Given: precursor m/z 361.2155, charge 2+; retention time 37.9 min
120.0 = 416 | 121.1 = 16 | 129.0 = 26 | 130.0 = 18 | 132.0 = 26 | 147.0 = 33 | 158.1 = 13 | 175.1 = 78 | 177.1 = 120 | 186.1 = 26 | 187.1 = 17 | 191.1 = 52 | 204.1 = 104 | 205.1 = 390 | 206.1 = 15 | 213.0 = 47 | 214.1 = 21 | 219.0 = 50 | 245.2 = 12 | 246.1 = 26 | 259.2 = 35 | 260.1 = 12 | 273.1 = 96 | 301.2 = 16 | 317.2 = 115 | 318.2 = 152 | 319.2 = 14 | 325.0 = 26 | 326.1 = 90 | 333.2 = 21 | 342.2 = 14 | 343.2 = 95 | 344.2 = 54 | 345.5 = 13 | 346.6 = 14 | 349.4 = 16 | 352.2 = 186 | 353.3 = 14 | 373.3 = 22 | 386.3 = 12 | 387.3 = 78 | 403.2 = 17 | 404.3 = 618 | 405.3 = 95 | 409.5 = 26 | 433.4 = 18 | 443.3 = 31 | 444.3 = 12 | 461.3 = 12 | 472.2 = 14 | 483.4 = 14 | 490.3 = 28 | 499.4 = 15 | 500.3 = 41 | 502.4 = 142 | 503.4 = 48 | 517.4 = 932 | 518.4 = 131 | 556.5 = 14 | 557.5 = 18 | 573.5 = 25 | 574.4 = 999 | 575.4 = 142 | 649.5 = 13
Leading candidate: FGLSIGK
Estimated confidence: 0.99
Runners-up: none in contention
PTMs: none
Molecular formula: C34H56N8O9
Monoisotopic mass: 720.4170 Da
Explained intensity: 67%
Measured neutral mass: 720.416 Da
Order taken from the database: none
Fragment assignments: 147.0 is y1, 204.1 is y2, 317.2 is y3, 404.3 is y4, 517.4 is y5, 259.2 is y5^2+, 574.4 is y6, 205.1 is b2, 318.2 is b3, 405.3 is b4, 575.4 is b6, 129.0 is y1-H2O, 186.1 is y2-H2O, 177.1 is a2, 490.3 is a5, 352.2 is prec-H2O^2+

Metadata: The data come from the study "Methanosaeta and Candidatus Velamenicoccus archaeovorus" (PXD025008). Recorded for this sample: run type: fraction series; organism: Methanosaeta and Candidatus Velamenicoccus archaeovorus (enrichment culture); material: cells; medium: methanogenic medium with limonene as carbon source; fraction: gel slice 10. Proteolytic enzyme: trypsin. Data were collected with CID fragmentation on LTQ Orbitrap Velos. Fragment masses are of low resolution, good to about 0.5 m/z.